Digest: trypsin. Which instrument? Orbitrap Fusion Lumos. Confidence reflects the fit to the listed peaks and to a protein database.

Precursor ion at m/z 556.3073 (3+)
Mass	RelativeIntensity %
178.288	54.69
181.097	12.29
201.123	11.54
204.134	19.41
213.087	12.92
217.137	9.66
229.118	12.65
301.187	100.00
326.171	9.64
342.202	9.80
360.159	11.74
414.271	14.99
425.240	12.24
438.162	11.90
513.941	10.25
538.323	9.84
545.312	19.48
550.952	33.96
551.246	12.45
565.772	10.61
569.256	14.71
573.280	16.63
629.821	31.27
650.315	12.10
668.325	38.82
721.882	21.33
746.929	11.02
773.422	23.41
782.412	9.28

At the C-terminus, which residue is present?
K, lysine.

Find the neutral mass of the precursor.
1665.900 Da, calculated as (m/z − 1.00728) × 3.

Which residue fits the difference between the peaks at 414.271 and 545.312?
A residue mass of 131.040, that of methionine (M), matches the observed gap of 131.041.

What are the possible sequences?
{"ENPDLVLLDIMLPGK": "99%"}

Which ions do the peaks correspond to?
301.187 = y3 | 668.325 = b6 | 773.422 = y7 | 545.312 = y5 | 204.134 = y2 | 414.271 = y4 | 569.256 = b5 | 213.087 = int. PD | 229.118 = int. DL | 551.246 = b5-H2O | 425.240 = int. PDLV | 650.315 = b6-H2O | 438.162 = b4-H2O | 360.159 = int. DIM | 201.123 = int. DL-CO | 538.323 = int. PDLVL | 342.202 = int. LLD | 326.171 = int. PDL

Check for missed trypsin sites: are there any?
There are none.

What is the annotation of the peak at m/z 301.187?
The ion observed at m/z 301.187 is y3. It represents the last 3 residues (PGK), charge 1+.